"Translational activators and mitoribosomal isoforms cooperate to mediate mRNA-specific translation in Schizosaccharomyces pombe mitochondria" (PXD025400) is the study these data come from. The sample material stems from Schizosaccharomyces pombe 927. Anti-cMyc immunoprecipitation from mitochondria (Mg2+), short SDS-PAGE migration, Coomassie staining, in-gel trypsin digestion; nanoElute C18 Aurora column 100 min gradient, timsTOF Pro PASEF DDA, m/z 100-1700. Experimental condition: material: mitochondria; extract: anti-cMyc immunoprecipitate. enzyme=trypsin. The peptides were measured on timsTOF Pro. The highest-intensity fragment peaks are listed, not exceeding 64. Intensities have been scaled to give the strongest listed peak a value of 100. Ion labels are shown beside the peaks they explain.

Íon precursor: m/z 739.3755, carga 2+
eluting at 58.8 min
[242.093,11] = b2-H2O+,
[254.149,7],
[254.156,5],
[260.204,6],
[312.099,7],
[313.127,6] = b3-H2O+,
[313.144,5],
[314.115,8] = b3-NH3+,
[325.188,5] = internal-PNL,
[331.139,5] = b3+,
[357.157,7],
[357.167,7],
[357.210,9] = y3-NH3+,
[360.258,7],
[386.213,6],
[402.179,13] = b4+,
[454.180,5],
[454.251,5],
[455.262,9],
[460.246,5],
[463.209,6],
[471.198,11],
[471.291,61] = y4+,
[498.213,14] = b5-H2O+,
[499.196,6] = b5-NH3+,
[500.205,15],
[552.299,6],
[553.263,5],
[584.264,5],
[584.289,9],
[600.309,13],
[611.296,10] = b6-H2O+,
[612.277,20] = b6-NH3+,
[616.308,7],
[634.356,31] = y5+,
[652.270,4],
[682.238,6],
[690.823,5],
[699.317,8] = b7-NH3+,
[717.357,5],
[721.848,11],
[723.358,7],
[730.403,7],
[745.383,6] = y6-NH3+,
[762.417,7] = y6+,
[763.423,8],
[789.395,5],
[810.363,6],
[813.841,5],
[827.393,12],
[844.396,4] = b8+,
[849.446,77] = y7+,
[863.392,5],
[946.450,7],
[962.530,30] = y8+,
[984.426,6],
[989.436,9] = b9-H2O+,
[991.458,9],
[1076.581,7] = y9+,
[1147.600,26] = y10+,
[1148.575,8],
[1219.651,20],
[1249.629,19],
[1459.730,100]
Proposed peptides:
- QMAANISQYPNLK [99%]
PTMs: none | Elemental formula: C64H104N18O20S | Error: -2.1 ppm | Explained intensity: 47% | Bond coverage: 7 of 12 | Species: Schizosaccharomyces pombe | Measured neutral mass: 1476.736 Da | Order not fixed by the main ion series: Q1-A3, P10-K13